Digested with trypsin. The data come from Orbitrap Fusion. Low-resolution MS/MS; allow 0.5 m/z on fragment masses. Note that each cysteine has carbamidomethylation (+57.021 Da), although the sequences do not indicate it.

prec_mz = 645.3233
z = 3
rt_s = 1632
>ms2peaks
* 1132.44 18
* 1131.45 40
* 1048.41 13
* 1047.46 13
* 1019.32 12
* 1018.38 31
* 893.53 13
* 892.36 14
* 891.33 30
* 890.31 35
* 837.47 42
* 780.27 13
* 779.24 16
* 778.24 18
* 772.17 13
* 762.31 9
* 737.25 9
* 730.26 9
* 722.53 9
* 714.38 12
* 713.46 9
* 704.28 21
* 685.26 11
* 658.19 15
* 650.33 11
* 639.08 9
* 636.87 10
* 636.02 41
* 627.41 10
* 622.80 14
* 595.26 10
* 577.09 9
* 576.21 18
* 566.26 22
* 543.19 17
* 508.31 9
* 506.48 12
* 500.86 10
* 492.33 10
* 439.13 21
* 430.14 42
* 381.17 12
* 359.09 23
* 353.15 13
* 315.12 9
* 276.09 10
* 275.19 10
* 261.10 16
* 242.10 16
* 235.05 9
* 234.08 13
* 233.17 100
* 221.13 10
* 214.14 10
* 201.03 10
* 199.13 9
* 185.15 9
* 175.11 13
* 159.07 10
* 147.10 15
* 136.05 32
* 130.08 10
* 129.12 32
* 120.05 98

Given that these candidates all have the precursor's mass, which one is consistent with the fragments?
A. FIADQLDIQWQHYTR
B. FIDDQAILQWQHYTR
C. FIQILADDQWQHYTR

Answer: B (FIDDQAILQWQHYTR).

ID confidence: 99%
Peak assignments: 120.05 [imm. F]; 136.05 [imm. Y]; 159.07 [imm. W]; 175.11 [y1]; 233.17 [a2]; 261.10 [b2]; 276.09 [y2]; 439.13 [y3]; 566.26 [y8^2]; 576.21 [y4]; 577.09 [y4 M+1]; 622.80 [y9^2]; 658.19 [y10^2]; 704.28 [y5]; 713.46 [y11-H2O^2]; 722.53 [y11^2]; 837.47 [y13^2]; 890.31 [y6]; 1018.38 [y7]; 1019.32 [y7 M+1]; 1131.45 [y8]; 1132.44 [y8 M+1]